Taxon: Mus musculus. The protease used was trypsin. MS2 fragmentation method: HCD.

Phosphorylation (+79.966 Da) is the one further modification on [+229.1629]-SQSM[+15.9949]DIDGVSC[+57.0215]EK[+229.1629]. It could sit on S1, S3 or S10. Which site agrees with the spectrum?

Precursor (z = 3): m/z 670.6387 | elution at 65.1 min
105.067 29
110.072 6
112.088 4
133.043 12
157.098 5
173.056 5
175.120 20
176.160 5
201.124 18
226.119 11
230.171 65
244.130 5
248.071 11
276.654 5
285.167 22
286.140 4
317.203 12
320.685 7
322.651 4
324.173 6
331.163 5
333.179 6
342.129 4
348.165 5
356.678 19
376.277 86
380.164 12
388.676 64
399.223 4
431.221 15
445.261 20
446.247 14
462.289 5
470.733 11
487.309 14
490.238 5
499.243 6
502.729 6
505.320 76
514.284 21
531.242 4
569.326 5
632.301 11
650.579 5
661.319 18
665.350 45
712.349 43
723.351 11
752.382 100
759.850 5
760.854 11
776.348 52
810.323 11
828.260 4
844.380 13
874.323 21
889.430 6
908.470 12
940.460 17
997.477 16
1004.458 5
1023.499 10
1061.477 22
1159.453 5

Localized to S3: [+229.1629]-SQS[+79.9663]M[+15.9949]DIDGVSC[+57.0215]EK[+229.1629]. When tested against b1+ at 317.203 and b2+ at 445.261, the placement at S3 holds and the placement at S1 does not. Modification at S3 explains y4+ at 752.382, b5+ at 874.323 and y6+ at 908.470; modification at S10 does not.

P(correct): 99%
Peak identities:
376.277,y1+
505.320,y2+
665.350,y3+
333.179,y3++
752.382,y4+
908.470,y6+
1023.499,y7+
317.203,b1+
445.261,b2+
874.323,b5+
1159.453,b8+
487.309,y2-H2O+
324.173,y3-H2O++
514.284,b3-H3PO4+
661.319,b4-H3PO4+
776.348,b5-H3PO4+
810.323,b5-CH4SO+
889.430,b6-H3PO4+
1004.458,b7-H3PO4+
1061.477,b8-H3PO4+
157.098,GV internal
173.056,DG internal
226.119,GVS-H2O internal
244.130,GVS internal
248.071,SC[+57.0215] internal
286.140,IDG internal
133.043,immonium C(cam)
230.171,intact tag